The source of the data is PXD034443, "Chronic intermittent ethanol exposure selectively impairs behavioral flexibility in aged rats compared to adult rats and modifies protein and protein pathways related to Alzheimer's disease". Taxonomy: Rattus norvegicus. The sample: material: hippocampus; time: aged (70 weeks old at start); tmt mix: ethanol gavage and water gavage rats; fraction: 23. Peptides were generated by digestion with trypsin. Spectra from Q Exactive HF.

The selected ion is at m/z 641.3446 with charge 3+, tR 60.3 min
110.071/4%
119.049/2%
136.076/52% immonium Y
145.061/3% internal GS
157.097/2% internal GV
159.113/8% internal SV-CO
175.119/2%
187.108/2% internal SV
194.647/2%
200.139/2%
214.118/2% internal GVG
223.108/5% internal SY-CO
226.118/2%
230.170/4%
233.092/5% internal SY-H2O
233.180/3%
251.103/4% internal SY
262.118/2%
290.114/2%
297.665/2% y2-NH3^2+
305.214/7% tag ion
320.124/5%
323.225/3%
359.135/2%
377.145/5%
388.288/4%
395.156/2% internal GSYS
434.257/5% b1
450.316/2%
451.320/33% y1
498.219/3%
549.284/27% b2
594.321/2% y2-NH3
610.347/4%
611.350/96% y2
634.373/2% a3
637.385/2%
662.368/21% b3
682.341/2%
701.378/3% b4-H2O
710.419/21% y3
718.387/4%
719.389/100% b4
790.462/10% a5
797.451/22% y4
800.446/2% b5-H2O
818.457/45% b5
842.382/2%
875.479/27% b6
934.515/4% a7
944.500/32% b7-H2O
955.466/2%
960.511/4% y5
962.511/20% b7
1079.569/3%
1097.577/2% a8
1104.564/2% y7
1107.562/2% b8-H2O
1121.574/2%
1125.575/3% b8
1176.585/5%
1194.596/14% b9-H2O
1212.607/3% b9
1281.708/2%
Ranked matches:
1. [+304.2071]-EDIGVGSYSVC[+57.0215]K[+304.2071] - very high
PTMs: a TMTpro tag on the N-terminus, carbamidomethylation on C11 and a TMTpro tag on K12 | Intensity explained: 88% | Bond coverage: 11 of 11 | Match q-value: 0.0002 | Measured neutral mass: 1921.012 Da